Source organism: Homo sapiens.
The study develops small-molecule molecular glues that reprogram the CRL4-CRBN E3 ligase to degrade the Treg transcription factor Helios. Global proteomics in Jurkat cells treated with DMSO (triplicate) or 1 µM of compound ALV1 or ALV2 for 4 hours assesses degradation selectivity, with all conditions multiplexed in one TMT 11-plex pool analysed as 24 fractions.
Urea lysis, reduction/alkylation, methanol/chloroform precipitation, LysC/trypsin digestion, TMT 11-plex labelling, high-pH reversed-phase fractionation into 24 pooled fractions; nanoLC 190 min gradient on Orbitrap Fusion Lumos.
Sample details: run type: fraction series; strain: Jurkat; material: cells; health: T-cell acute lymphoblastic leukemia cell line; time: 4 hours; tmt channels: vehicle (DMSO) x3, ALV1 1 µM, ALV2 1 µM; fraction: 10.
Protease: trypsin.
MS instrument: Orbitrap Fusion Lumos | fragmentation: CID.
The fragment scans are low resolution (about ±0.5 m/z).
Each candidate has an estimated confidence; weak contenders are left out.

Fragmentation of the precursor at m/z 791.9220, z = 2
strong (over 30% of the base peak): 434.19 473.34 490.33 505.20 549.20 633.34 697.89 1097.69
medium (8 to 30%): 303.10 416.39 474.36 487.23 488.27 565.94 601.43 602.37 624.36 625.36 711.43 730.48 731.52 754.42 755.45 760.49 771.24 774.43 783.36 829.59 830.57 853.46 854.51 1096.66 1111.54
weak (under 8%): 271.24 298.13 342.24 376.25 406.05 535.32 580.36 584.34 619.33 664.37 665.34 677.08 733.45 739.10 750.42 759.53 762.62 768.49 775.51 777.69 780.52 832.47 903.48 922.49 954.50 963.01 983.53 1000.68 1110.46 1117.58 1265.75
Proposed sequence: [+42.0106]-M[+15.9949]EPAPGLVEQPK[+229.1629], high
Modifications: acetylation on the N-terminus, oxidation on M1 and a TMT 6/10/11-plex tag on K12
Chemical formula: C67[13C]4H116N15[15N]O22S
Monoisotopic mass: 1581.8275 Da
Precursor mass error: +1.2 ppm
Intensity explained: 45%
Bond coverage: 8 of 11
From protein: Probable inactive tRNA-specific adenosine deaminase-like protein 3 (ADAT3, Q96EY9)
Location: 1-12
Species: Homo sapiens
Order not fixed by the main ion series: P3-A4, P5-L7
Matched peaks: {"y1+": 376.25, "y2+": 473.34, "y2+ isotope": 474.36, "b4+": 487.23, "y8++": 549.20, "y3+": 601.43, "y10++": 633.34, "y11++": 697.89, "y4+": 730.48, "b7+": 754.42, "y5+": 829.59, "b8+": 853.46, "a9+": 954.50, "y8+": 1096.66, "b10+": 1110.46}